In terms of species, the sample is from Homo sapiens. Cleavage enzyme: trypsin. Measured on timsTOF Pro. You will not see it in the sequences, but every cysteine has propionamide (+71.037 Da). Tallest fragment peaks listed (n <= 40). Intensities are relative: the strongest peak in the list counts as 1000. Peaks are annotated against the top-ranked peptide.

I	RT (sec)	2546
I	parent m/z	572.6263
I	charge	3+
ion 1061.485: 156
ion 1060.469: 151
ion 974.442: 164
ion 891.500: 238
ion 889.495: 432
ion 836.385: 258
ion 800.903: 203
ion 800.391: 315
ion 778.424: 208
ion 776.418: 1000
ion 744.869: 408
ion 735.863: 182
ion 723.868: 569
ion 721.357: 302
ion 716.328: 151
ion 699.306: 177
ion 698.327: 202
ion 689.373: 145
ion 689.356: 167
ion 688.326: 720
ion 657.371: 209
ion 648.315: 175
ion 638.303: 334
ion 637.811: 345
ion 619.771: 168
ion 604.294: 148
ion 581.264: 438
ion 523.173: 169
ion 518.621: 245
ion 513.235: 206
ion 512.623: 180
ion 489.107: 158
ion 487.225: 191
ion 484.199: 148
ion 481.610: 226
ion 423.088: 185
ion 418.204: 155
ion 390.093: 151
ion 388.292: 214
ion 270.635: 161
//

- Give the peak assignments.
  y8²⁺ at 487.225, y10²⁺ at 581.264, y11²⁺ at 637.811, y12²⁺ at 688.326, y6 at 721.357, y13-H2O²⁺ at 735.863, y13²⁺ at 744.869, y14-NH3²⁺ at 800.391, y7 at 836.385, y9 at 1060.469

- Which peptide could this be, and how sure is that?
  VQITLTSHDCGELTK
Confidence: very high

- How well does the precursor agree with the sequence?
  The m/z calculates to 572.6259, so the error is +0.6 ppm.